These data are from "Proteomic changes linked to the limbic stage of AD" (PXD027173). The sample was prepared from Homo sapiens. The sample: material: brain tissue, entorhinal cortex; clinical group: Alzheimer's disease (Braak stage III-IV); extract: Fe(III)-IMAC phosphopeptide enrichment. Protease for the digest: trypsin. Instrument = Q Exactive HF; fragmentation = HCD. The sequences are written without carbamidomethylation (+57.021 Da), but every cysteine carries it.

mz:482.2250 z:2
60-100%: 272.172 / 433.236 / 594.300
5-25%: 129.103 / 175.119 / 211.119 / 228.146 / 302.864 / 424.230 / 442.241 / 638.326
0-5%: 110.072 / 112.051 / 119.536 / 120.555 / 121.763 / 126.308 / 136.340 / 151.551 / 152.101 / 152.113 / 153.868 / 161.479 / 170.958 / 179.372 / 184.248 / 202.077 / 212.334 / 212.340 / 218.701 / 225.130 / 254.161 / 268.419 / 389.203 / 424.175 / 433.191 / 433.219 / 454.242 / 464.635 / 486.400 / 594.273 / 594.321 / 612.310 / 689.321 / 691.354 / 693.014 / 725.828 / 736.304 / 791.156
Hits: {"ARPEGT[Phospho]PR": "98%"}
Mods: phosphorylation on T6
Error: +2.0 ppm
Share of listed intensity explained: 76%
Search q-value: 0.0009
Source protein: Adhesion G protein-coupled receptor B2 (ADGRB2, O60241)
Taxon: Homo sapiens
Peak assignments:
precursor-H3PO4²⁺	433.236
y2	272.172
b6-H3PO4	594.300
b2-NH3	211.119
b2	228.146
y1	175.119
y6-H3PO4	638.326
b4	454.242
y6	736.304
y2-H2O	254.161
b7-H3PO4	691.354